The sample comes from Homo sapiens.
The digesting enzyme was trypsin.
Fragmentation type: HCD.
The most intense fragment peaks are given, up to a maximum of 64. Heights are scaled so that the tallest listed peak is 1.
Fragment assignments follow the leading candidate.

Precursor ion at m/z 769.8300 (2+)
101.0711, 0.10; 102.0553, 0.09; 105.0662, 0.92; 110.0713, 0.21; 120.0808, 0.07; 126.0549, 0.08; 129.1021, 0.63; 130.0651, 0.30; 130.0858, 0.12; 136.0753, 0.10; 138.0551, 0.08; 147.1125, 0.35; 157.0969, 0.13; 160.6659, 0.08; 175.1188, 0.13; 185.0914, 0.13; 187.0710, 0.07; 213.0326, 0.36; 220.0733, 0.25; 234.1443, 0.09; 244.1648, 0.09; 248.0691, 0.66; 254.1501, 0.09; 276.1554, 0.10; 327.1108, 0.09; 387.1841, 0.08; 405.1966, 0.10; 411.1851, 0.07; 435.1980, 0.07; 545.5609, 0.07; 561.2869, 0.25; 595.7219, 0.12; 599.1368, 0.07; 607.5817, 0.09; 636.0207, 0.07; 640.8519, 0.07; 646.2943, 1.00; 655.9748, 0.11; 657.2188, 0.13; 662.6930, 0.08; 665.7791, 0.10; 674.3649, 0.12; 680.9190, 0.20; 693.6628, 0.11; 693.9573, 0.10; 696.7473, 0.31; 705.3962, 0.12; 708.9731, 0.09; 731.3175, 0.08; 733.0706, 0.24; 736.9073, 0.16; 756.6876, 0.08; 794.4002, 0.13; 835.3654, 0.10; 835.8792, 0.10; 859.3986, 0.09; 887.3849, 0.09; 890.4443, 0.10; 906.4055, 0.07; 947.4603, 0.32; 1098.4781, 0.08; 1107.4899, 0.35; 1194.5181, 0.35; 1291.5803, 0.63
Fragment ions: 646.2943 [y12^2+] | 248.0691 [b2] | 129.1021 [y1-18] | 1291.5803 [y12] | 1194.5181 [y11] | 147.1125 [y1] | 1107.4899 [y10] | 947.4603 [y9] | 220.0733 [a2] | 561.2869 [y5] | 157.0969 [int(GV)] | 185.0914 [int(PS)] | 674.3649 [y6] | 130.0858 [y1-17] | 276.1554 [y2] | 890.4443 [y8] | 405.1966 [y3] | 327.1108 [b3-18] | 102.0553 [imm. E] | 387.1841 [y3-18]
Candidates:
1. SC[Carbamidomethyl]PSC[Carbamidomethyl]GSELGVEEK, 99%
Monoisotopic mass: 1537.6389 Da
Intensity explained: 50%
Protein match: F-box only protein 24 (FBXO24, O75426)
Residues: 17-30
Observed mass: 1537.645 Da
Order not fixed by the main ion series: S1-C2, S7-E8, G10-V11